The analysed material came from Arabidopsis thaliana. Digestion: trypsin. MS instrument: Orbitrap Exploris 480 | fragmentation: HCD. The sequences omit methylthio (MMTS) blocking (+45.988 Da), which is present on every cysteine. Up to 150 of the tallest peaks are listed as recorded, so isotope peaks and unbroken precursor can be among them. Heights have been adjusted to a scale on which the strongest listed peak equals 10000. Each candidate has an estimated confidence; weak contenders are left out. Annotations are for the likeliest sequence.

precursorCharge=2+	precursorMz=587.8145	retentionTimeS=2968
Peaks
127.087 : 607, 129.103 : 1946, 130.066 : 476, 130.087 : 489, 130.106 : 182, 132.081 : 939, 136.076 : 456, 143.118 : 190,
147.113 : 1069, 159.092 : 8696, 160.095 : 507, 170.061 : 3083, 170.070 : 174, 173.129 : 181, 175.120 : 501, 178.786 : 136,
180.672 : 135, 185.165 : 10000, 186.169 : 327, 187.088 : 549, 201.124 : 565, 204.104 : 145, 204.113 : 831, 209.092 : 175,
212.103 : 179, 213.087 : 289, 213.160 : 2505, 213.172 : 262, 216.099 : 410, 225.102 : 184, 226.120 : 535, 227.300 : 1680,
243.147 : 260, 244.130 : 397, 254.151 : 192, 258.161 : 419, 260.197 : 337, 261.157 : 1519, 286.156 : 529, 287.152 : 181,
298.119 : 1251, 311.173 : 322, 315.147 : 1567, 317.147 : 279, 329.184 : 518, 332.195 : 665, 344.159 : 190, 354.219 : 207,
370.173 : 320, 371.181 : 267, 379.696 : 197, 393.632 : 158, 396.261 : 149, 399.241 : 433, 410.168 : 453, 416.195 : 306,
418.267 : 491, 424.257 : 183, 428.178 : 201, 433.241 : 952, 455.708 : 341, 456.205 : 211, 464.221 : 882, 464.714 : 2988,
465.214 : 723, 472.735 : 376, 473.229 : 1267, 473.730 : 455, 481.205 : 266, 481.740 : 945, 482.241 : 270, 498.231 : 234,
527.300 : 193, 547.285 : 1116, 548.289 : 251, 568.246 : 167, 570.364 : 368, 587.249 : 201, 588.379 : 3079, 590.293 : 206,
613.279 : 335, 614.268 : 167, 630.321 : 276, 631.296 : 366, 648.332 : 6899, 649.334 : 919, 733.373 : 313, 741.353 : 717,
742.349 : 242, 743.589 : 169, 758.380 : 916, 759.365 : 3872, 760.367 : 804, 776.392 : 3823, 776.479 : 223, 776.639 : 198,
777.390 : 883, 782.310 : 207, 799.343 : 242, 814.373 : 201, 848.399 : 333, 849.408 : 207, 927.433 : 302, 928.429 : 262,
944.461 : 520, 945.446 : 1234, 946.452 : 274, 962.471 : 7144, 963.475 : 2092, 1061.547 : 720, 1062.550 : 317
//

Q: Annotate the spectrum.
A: 147.113 y1, 261.157 y2, 332.195 y3, 433.241 y4, 547.285 y5, 648.332 y6, 776.392 y7, 962.471 y8, 481.740 y8^2, 1061.547 y9, 213.160 b2, 399.241 b3, 527.300 b4, 129.103 y1-H2O, 130.087 y1-NH3, 243.147 y2-H2O, 244.130 y2-NH3, 630.321 y6-H2O, 758.380 y7-H2O, 759.365 y7-NH3, 379.696 y7-H2O^2, 944.461 y8-H2O, 945.446 y8-NH3, 472.735 y8-H2O^2, 473.229 y8-NH3^2, 185.165 a2, 216.099 internal TN, 258.161 internal VW-CO, 286.156 internal VW, 287.152 internal WQ-CO, 315.147 internal WQ, 317.147 internal TNT, 344.159 internal QTN, 416.195 internal WQT, 159.092 imm. W, 130.106 y1-H2O isotope, 160.095 imm. W isotope, 186.169 a2 isotope, 473.730 y8-NH3^2 isotope, 482.241 y8^2 isotope, 548.289 y5 isotope, 649.334 y6 isotope, 760.367 y7-NH3 isotope, 777.390 y7 isotope, 946.452 y8-NH3 isotope, 963.475 y8 isotope, 1062.550 y9 isotope

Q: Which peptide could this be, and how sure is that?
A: LVWQTNTANK - 99%

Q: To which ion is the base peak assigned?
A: m/z: 185.165 | Ion: a2 | Description: the first 2 residues (LV), charge 1+, minus CO

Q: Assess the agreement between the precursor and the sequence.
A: Calc. m/z 587.8144, error +0.2 ppm.

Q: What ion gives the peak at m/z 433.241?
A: The ion at m/z 433.241 is y4, corresponding to the last 4 residues (TANK), charge 1+.